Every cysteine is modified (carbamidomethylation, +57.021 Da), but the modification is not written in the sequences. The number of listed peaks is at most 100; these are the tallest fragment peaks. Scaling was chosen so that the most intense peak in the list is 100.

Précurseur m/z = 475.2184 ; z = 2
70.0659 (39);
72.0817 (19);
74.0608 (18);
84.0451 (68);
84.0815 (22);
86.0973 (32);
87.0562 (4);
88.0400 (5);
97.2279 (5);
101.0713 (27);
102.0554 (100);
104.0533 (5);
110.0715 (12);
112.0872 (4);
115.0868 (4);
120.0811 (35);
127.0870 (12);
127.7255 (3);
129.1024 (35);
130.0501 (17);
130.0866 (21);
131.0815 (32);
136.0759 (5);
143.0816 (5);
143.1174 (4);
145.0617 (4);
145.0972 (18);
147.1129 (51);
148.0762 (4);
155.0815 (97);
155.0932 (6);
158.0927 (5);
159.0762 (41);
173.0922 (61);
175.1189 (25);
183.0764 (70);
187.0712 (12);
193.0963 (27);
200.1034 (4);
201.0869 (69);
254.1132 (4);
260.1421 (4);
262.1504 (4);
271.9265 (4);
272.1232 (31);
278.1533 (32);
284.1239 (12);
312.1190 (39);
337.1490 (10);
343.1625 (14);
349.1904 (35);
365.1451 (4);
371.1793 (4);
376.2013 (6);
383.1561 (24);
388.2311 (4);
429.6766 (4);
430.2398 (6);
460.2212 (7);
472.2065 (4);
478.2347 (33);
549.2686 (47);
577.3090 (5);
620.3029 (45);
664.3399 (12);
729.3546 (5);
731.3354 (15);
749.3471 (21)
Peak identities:
y1 +K 147.1129
y2 +M 278.1533
y3 +A 349.1904
y4 +E 478.2347
y5 +A 549.2686
y6 +A 620.3029
y7 +E 749.3471
b2 +EA 201.0869
b5 +EAA 472.2065
y1-H2O 129.1024
y1-NH3 130.0866
y2-H2O 260.1421
y4-H2O 460.2212
y7-H2O 731.3354
b2-H2O 183.0764
b3-H2O 312.1190
b4-H2O 383.1561
a1 102.0554
a2 173.0922
AA-CO internal 115.0868
AA internal 143.0816
AEA-H2O internal 254.1132
AEA internal 272.1232
AEAA internal 343.1625
imm(E-H2O) 84.0451
imm(K-NH3) 84.0815
imm(M) 104.0533
Best match: EAEAAEAMK (confidence 99%)
Mods: none | Bond coverage: 7 of 8 | Taxon: Myxococcus xanthus | Neutral mass: 948.422 Da

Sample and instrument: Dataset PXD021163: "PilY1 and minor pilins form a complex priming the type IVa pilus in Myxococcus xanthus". Sample organism: Myxococcus xanthus DK 1622. Enzyme: trypsin. Acquired on Q Exactive.